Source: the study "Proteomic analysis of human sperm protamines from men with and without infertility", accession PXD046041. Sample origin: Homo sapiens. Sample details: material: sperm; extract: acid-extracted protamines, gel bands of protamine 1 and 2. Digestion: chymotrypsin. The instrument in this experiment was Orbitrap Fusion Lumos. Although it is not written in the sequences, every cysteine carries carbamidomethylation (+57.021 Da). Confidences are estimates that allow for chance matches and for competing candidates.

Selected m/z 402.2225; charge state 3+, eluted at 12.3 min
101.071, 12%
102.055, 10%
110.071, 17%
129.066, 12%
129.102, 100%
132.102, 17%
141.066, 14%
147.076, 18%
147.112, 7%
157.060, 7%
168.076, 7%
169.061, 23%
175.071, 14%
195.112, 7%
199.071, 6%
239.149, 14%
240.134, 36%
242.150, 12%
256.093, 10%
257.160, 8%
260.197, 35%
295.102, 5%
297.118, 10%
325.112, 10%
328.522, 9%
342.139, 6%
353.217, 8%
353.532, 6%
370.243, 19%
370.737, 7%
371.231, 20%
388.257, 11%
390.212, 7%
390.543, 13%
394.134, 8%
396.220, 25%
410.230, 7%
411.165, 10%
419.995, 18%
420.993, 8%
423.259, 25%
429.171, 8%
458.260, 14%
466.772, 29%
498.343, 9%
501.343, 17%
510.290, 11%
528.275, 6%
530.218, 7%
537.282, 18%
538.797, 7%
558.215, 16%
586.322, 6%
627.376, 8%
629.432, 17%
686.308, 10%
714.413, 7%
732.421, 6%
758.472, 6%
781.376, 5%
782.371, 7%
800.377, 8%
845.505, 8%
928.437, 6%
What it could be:
1. QGSSSEKIQKL (99%)
PTMs: none; Elemental formula: C50H89N15O19; Calculated monoisotopic mass: 1203.6459 Da; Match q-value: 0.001; Order taken from the database: none
Fragment annotation: 101.071: a1, 102.055: immonium E, 132.102: y1, 147.076: internal-SS-CO, 157.060: internal-SS-H2O, 168.076: b2-H2O, 169.061: b2-NH3, 175.071: internal-SS, 242.150: internal-IQ, 256.093: b3-NH3, 257.160: internal-QK, 260.197: y2, 342.139: b4-H2O, 370.243: y3-H2O, 370.737: y6-H2O²⁺, 371.231: y3-NH3, 388.257: y3, 396.220: precursor-H2O³⁺, 423.259: y7²⁺, 429.171: b5-H2O, 458.260: y8-NH3²⁺, 466.772: y8²⁺, 498.343: internal-KIQK, 501.343: y4, 510.290: y9²⁺, 528.275: b10-H2O²⁺, 537.282: b10²⁺, 538.797: y10²⁺, 558.215: b6-H2O, 629.432: y5, 686.308: b7-H2O, 758.472: y6, 800.377: b8-NH3, 845.505: y7, 928.437: b9-NH3